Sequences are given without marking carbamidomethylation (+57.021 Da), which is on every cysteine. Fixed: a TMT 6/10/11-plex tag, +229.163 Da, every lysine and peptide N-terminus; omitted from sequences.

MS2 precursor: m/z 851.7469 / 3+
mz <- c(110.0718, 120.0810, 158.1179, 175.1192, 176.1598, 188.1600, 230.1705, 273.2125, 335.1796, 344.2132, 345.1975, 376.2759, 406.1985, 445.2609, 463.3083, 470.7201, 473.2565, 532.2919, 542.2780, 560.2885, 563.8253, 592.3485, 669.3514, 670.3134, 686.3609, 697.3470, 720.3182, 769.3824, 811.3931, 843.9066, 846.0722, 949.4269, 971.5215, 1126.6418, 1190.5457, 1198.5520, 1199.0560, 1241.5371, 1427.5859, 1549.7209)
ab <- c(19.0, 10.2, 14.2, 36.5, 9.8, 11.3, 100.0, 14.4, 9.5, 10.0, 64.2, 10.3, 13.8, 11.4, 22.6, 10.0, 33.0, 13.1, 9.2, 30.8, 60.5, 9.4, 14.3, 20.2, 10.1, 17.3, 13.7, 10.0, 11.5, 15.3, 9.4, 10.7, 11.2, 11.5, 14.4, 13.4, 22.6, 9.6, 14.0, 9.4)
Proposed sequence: DQSHNENEEDKVSSSSFR
Reliability: 99%
Chemical formula: C99[13C]8H167N29[15N]2O41
Monoisotopic mass: 2552.2145 Da
Error: +1.7 ppm
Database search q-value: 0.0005
Source protein: Bifunctional coenzyme A synthase (Coasy, Q9DBL7)
Protein positions: 319-336
Taxon: Mus musculus
Neutral mass: 2552.219 Da
Residues the ladder does not order: N7-D10, S13-F17
Matched peaks:
ion	m/z
imm H	110.07
imm F	120.08
y_1	175.12
tag ion	230.17
b_1	345.20
b_5 2+	406.20
a_2	445.26
b_6 2+	470.72
b_2	473.26
a_3	532.29
b_3-H2O	542.28
b_3	560.29
y_8 2+	563.83
a_4	669.35
y_6	670.31
b_4	697.35
y_7	769.38
b_5	811.39
p-NH3 3+	846.07
y_8	1126.64
b_10	1427.59
Apparently also in the isolation window: NCSETQYESK, 2+, precursor 852.42. Ions: y_1 376.28, y_2 463.31, y_3 592.35, b_4 720.32, b_6 949.43, b_8 1241.54

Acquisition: Sample from Mus musculus. Conditions of this sample: strain: C57BL/6 background; material: tibialis anterior muscle; health: mixed: healthy and Duchenne muscular dystrophy models; time: 80 weeks of age; multiplexed genotypes: wild type, mdx, mdx52 (3 mice each); fraction: IEF fraction 48. For digestion, trypsin was used. Spectra were acquired by HCD fragmentation; the instrument was Q Exactive.